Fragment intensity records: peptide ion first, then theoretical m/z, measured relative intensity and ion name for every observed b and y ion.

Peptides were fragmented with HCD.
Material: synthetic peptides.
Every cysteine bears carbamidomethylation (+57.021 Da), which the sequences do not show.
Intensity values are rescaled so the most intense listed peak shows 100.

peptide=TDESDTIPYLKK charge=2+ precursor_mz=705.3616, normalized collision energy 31
147.11 | 7 y1
217.08 | 50 b2
275.21 | 16 y2
346.12 | 16 b3
388.29 | 8 y3
433.16 | 7 b4
532.80 | 3 y9++
548.18 | 6 b5
551.36 | 5 y4
597.32 | 7 y10++
648.41 | 100 y5
649.23 | 8 b6
654.84 | 6 y11++
761.49 | 13 y6
762.32 | 2 b7
862.54 | 18 y7
977.57 | 20 y8
1064.60 | 33 y9
1193.64 | 17 y10
1308.67 | 3 y11

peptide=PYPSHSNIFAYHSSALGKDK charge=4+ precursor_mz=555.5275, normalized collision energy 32
147.11 | 60 y1
261.12 | 60 b2
262.14 | 24 y2
291.64 | 12 b5++
392.17 | 15 b7++
447.26 | 20 y4
448.72 | 12 b8++
471.75 | 21 y9++
501.23 | 13 b13+++
522.25 | 16 b9++
553.29 | 18 y10++
557.77 | 18 b10++
582.27 | 15 b5
592.30 | 25 y16+++
621.31 | 22 y17+++
631.38 | 14 y6
653.66 | 100 y18+++
662.34 | 51 y12++
708.02 | 36 y19+++
718.41 | 38 y7
775.90 | 24 y14++
805.44 | 64 y8
819.42 | 37 y15++
931.46 | 14 y17++
942.50 | 26 y9
1114.53 | 16 b10

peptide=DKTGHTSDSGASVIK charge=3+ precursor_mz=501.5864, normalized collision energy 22
147.11 | 10 y1
244.13 | 8 b2
260.20 | 5 y2
320.66 | 10 b6++
364.17 | 8 b7++
421.69 | 27 b8++
465.20 | 9 b9++
482.75 | 16 y10++
493.71 | 6 b10++
539.26 | 8 b5
572.75 | 10 b12++
574.36 | 7 y6
579.79 | 19 y12++
630.31 | 100 y13++
661.39 | 17 y7
776.41 | 21 y8
863.45 | 21 y9

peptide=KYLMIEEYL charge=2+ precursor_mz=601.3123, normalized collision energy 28
132.10 | 44 y1
292.17 | 3 b2
295.17 | 49 y2
389.71 | 3 b6++
405.25 | 10 b3
424.21 | 3 y3
454.23 | 3 b7++
536.29 | 14 b4
553.25 | 4 y4
649.37 | 34 b5
778.42 | 23 b6
797.37 | 2 y6
907.46 | 100 b7
1070.52 | 46 b8

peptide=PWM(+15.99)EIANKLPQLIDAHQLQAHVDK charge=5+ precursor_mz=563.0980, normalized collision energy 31
147.11 | 44 y1
233.13 | 8 y6+++
262.14 | 37 y2
284.14 | 33 b2
285.16 | 7 y5++
359.19 | 16 y9+++
361.21 | 19 y3
382.87 | 40 y10+++
421.21 | 10 y11+++
431.17 | 28 b3
458.91 | 14 y12+++
469.76 | 11 y8++
496.60 | 7 y13+++
498.27 | 25 y4
538.29 | 39 y9++
539.29 | 10 y14+++
550.28 | 52 b9++
560.22 | 65 b4
569.30 | 22 y5
571.64 | 100 y15+++
573.80 | 51 y10++
598.81 | 13 b10++
609.34 | 22 y16+++
631.32 | 76 y11++
662.84 | 31 b11++
673.30 | 33 b5
687.86 | 74 y12++
690.05 | 11 y18+++
697.36 | 30 y6
713.73 | 27 y19+++
719.38 | 19 b12++
744.40 | 50 y13++
751.42 | 12 y20+++
808.43 | 25 y14++
810.45 | 22 y7
856.96 | 57 y15++
938.51 | 26 y8
986.48 | 11 b8
1099.56 | 12 b9

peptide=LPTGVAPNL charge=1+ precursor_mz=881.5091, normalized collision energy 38
132.10 | 3 y1
211.14 | 31 b2
246.14 | 39 y2
312.19 | 13 b3
343.20 | 100 y3
369.21 | 69 b4
414.23 | 23 y4
468.28 | 38 b5
539.32 | 16 b6
750.41 | 3 b8
768.43 | 3 y8

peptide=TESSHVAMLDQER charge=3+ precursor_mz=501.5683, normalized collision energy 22
175.12 | 16 y1
231.10 | 27 b2
321.15 | 5 b6++
330.67 | 7 y5++
356.67 | 8 b7++
396.19 | 1 y6++
422.19 | 4 b8++
432.22 | 6 y3
542.22 | 2 b5
547.25 | 24 y4
549.77 | 3 y9++
593.29 | 3 y10++
636.80 | 100 y11++
660.33 | 18 y5
701.33 | 20 y12++
712.33 | 7 b7
791.37 | 10 y6
843.37 | 9 b8
862.41 | 11 y7

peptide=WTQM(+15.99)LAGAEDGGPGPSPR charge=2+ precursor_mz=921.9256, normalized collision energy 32
175.12 | 7 y1
272.17 | 8 y2
288.13 | 10 b2
563.23 | 9 b4
610.33 | 12 y6
667.35 | 8 y7
724.37 | 46 y8
839.40 | 19 y9
968.44 | 34 y10
1039.48 | 22 y11
1096.50 | 100 y12
1167.54 | 85 y13
1280.62 | 42 y14
1427.66 | 10 y15

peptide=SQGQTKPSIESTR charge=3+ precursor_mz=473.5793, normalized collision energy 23
216.10 | 24 b2
273.12 | 2 b3
363.20 | 2 y3
395.21 | 5 y7++
492.24 | 4 y4
502.23 | 1 b5
509.78 | 9 y9++
573.81 | 4 y10++
602.32 | 100 y11++
630.32 | 2 b6
692.36 | 1 y6
789.41 | 6 y7

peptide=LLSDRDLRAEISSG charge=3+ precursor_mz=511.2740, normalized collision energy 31
163.07 | 47 y2
227.18 | 9 b2
250.10 | 4 y3
485.28 | 3 b8++
520.80 | 1 b9++
552.29 | 3 y10++
585.32 | 73 b10++
641.86 | 49 b11++
653.32 | 59 y12++
685.38 | 100 b12++
700.36 | 21 b6
709.87 | 22 y13++
728.89 | 30 b13++
832.45 | 2 y8

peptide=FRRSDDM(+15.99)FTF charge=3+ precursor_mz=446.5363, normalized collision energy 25
166.09 | 83 y1
267.13 | 14 y2
331.67 | 8 b5++
389.19 | 44 b6++
462.70 | 87 b7++
536.24 | 81 b8++
586.76 | 100 b9++
595.77 | 1 y9++
662.34 | 1 b5
777.36 | 2 b6

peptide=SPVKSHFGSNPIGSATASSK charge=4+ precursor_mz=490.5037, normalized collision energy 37
147.11 | 29 y1
185.09 | 21 b2
234.14 | 12 y2
321.18 | 17 y3
392.21 | 17 b7++
392.21 | 17 y4
420.72 | 14 b8++
464.24 | 13 b9++
493.26 | 13 y5
521.26 | 100 b10++
564.30 | 7 y6
636.35 | 7 b6
651.33 | 5 y7
708.35 | 65 y8
1812.89 | 6 b19